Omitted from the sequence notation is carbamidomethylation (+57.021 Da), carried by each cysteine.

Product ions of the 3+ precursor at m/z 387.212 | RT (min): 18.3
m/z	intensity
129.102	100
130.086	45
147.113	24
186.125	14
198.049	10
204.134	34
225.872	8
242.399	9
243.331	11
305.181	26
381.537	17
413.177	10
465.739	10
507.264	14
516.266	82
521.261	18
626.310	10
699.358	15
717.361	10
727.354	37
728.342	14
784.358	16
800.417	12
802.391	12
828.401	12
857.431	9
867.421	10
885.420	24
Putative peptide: KTGRPWETGK (confidence 99%)
PTMs: none | Elemental formula: C51H82N16O15 | Calculated mass: 1158.6146 Da | Share of listed intensity explained: 64% | Cleavages seen: 6 of 9 | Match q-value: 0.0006 | Taxon: Cupriavidus metallidurans | Order not shown by the fragments: G3-R4, P5-E7
Fragment ions: y1 = 147.113; y2 = 204.134; y3 = 305.181; y6 = 717.361; y8^2 = 465.739; y9^2 = 516.266; b9^2 = 507.264; y1-H2O = 129.102; y1-NH3 = 130.086; y2-H2O = 186.125; y6-H2O = 699.358; precursor-NH3^3 = 381.537

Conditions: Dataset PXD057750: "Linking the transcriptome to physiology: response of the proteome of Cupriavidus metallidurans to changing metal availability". The sample under study is from Cupriavidus metallidurans CH34. Ultrasonication, ultracentrifugation into soluble and membrane fractions, SP3 digestion with trypsin/Lys-C, C18 cleanup; 180 min nanoLC gradient, Orbitrap Exploris 480 with FAIMS, label-free. Conditions of this sample: medium: Tris-buffered mineral salt medium with sodium gluconate. Proteins were cut into peptides with trypsin. Mass spectrometer Orbitrap Exploris 480, fragmentation HCD.